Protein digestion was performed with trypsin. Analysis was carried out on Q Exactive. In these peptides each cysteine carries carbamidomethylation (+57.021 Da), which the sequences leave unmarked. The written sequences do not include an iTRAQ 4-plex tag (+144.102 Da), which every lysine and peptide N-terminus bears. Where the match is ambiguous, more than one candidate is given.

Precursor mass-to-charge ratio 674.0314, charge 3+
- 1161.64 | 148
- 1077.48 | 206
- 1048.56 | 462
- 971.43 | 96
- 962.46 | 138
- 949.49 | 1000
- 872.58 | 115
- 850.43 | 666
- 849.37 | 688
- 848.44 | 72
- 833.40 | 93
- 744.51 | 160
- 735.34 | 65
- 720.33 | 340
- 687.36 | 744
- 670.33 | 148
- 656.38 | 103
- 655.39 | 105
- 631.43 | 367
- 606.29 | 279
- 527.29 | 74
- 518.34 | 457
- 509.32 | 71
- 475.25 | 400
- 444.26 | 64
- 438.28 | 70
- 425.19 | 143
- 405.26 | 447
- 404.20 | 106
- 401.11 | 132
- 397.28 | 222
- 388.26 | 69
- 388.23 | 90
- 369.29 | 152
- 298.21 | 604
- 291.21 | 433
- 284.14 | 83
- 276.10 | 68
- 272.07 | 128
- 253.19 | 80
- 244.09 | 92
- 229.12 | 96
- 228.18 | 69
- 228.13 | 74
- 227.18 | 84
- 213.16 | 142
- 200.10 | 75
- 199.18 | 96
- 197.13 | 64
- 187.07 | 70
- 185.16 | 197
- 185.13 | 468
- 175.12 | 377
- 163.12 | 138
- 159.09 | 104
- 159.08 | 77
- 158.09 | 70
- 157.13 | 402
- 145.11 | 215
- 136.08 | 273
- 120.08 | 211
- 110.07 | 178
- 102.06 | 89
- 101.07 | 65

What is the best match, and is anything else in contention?
MQAMNEIDAQLLLNK
Certainty: 0.99

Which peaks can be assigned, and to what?
101.07 -> imm Q; 102.06 -> imm E; 145.11 -> whole tag; 291.21 -> y1; 388.23 -> y2-NH3; 404.20 -> b2; 405.26 -> y2; 475.25 -> b3; 518.34 -> y3; 606.29 -> b4; 631.43 -> y4; 720.33 -> b5; 744.51 -> y5; 849.37 -> b6; 962.46 -> b7; 1077.48 -> b8

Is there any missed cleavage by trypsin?
No missed sites.

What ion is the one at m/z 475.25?
m/z 475.25 = b3; the first 3 residues (MQA), charge 1+.

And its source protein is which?
Equatorin (Eqtn, Q9D9V2), residues 317 to 331.